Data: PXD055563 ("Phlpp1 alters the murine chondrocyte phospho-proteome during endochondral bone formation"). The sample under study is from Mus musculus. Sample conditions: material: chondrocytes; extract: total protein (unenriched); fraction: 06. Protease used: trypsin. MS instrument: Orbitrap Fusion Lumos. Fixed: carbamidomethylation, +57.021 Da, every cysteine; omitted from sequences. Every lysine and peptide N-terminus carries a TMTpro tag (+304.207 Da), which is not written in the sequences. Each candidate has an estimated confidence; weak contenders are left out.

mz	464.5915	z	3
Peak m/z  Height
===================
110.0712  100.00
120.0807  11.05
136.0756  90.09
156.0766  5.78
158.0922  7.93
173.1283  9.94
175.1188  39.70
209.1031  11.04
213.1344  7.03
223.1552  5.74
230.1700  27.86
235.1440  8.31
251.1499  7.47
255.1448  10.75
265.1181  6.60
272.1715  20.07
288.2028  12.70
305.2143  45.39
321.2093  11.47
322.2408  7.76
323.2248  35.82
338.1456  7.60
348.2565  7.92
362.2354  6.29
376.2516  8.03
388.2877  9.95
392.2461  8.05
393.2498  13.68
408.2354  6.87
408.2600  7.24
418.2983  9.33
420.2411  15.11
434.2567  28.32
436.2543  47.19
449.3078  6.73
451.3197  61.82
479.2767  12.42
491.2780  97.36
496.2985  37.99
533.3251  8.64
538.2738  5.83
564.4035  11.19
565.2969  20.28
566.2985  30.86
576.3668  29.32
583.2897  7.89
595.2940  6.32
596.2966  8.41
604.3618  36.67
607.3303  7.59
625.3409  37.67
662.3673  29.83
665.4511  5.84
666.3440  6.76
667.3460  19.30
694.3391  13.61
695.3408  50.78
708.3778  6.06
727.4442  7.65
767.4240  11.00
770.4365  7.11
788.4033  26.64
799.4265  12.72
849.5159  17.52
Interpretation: EGIYEAHIR
Probability: 99%
PTMs: only the fixed ones
Molecular formula: C56[13C]7H99N15[15N]2O18
Share of listed intensity explained: 51%
Backbone bonds with an ion: 8 of 8
From protein: H(+)/Cl(-) exchange transporter 3 (Clcn3, P51791)
Position in protein: 627-635
Order taken from the database: none
Peak annotations: 110.0712 (Imm-H); 491.2780 (b2); 136.0756 (Imm-Y); 305.2143 (cleaved tag); 175.1188 (y1); 496.2985 (y4); 625.3409 (y5); 604.3618 (b3); 576.3668 (a3); 434.2567 (b1); 788.4033 (y6); 288.2028 (y2); 479.2767 (y4-NH3); 209.1031 (int AH); 767.4240 (b4); 158.0922 (y1-NH3); 338.1456 (int EAH); 607.3303 (y5-H2O); 251.1499 (int HI); 213.1344 (y3²⁺); 408.2354 (y3-NH3); 223.1552 (int HI-CO)